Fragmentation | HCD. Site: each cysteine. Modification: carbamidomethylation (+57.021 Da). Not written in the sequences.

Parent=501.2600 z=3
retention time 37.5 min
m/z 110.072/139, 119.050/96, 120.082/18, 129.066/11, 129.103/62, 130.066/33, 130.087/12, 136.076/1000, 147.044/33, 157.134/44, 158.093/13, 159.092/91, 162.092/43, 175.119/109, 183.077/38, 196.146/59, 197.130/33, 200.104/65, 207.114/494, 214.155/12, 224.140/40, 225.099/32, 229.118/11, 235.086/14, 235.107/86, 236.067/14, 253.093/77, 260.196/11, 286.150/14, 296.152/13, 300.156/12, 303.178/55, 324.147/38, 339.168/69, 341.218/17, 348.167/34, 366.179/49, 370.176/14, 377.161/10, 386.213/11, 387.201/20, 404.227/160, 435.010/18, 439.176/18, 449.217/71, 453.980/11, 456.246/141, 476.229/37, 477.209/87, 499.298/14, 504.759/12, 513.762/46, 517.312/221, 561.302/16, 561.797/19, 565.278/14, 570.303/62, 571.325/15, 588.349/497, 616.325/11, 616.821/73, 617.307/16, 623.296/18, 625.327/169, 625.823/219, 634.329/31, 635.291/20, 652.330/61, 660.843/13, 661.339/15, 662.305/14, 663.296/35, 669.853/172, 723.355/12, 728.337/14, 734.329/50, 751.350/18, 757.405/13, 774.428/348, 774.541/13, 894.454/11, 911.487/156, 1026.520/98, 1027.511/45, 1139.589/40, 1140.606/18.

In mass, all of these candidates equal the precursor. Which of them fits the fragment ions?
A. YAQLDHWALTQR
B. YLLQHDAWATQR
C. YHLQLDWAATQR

Option A. Ion types: b and y; matched: 16 for A, 6 for B and 5 for C.

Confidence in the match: 99%
Peak labels:
  175.119 y1
  303.178 y2
  404.227 y3
  517.312 y4
  588.349 y5
  774.428 y6
  911.487 y7
  456.246 y7^2
  1026.520 y8
  513.762 y8^2
  1139.589 y9
  570.303 y9^2
  634.329 y10^2
  669.853 y11^2
  235.107 b2
  728.337 b6
  158.093 y1-17
  286.150 y2-17
  386.213 y3-18
  387.201 y3-17
  499.298 y4-18
  571.325 y5-17
  757.405 y6-17
  894.454 y7-17
  504.759 y8-18^2
  561.302 y9-18^2
  561.797 y9-17^2
  625.327 y10-18^2
  625.823 y10-17^2
  660.843 y11-18^2
  661.339 y11-17^2
  207.114 a2
  200.104 int. AQ
  225.099 int. DH-28
  229.118 int. LD
  253.093 int. DH
  296.152 int. HW-28
  324.147 int. HW
  366.179 int. LDH
  439.176 int. DHW
  110.072 imm. H
  136.076 imm. Y
  159.092 imm. W